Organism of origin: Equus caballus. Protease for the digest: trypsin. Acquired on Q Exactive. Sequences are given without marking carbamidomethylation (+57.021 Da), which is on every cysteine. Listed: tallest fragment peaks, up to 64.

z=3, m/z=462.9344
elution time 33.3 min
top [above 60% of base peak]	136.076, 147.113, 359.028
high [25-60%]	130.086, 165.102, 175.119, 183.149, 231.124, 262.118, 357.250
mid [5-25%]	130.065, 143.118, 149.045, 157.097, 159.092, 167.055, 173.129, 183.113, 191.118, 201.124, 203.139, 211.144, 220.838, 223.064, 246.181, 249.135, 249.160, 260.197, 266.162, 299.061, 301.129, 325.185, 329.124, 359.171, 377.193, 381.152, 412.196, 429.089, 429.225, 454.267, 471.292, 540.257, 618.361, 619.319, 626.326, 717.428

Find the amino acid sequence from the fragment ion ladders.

The neutral mass is 1385.781 Da for the 3+ precursor at m/z 462.9344.

We read the y series from the C-terminus, starting from water plus a proton (19.018):
y1 147.113: +128.095 = K
y2 260.197: +113.084 = L/I
y3 357.250: +97.053 = P
y4 471.292: +114.042 = N
y5 618.361: +147.069 = F
y6 717.428: +99.067 = V
Gap from the last y ion to MH+: 669.36 = unidentified residues

b ladder as read from the N-terminus, with a proton (1.007) as the base:
b2 266.162: +265.155 = possibly H + K
b3 429.225: +163.063 = Y

Across the two ladders, b 429.225 to the complement of y 717.428: 241.14 = possibly L/I + Q

Together the steps give [265.155]Y[241.14]VFNPLK, with each open stretch written as its mass. Read L as L or I.

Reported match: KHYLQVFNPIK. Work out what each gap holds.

KH accounts for the 265.155 gap (calc. 265.154).
LQ accounts for the 241.14 gap (calc. 241.143).
Peptide mass: 1385.782 Da (calculated).

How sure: 99%
Interpreted peaks:
147.11 y1 +K
260.20 y2 +I
357.25 y3 +P
471.29 y4 +N
618.36 y5 +F
717.43 y6 +V
266.16 b2 +KH
429.23 b3 +Y
130.09 y1-NH3
454.27 y4-NH3
249.14 b2-NH3
412.20 b3-NH3
183.15 int PI-CO
211.14 int PI
262.12 int FN
301.13 int HY
325.19 int NPI
359.17 int FNP
136.08 imm. Y